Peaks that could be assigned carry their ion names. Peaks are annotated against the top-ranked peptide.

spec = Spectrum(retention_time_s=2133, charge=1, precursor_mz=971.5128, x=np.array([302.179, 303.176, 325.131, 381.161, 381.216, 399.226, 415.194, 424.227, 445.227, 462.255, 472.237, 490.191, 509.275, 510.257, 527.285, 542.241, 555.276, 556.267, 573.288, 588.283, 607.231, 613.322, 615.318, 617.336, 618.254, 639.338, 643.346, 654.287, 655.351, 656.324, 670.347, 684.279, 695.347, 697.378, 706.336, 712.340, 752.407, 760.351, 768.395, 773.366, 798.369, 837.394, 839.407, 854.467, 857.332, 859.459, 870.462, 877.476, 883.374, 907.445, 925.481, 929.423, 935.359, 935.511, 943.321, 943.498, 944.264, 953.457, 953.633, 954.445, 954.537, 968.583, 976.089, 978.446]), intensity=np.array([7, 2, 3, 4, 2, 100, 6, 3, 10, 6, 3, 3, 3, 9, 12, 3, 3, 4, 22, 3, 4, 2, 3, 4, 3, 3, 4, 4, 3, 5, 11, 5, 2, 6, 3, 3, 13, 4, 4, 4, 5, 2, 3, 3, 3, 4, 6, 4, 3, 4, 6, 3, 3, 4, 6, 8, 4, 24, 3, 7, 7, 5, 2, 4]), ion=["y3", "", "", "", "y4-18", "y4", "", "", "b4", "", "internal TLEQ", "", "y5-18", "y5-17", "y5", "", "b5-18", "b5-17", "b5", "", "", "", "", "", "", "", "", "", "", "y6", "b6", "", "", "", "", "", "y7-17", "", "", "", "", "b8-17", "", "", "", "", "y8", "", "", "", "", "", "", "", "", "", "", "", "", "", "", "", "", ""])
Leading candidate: TTLEQPPSV
Confidence in the match: very strong
Mods: none
Calculated monoisotopic mass: 970.4971 Da
Precursor error: +8.6 ppm
Share of listed intensity explained: 51%
Bond coverage: 5 of 8
Measured neutral mass: 970.506 Da
Order not fixed by the main ion series: T2-L3, P7-V9

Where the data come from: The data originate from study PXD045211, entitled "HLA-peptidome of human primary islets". The origin of the sample is Homo sapiens. The sample: material: pancreatic islets; clinical group: non-diabetic donor; treatment: none (untreated); extract: HLA class I-bound peptides (W6/32 immunoprecipitation). Proteolytic digestion was not part of the sample preparation. Instrument of acquisition: timsTOF SCP.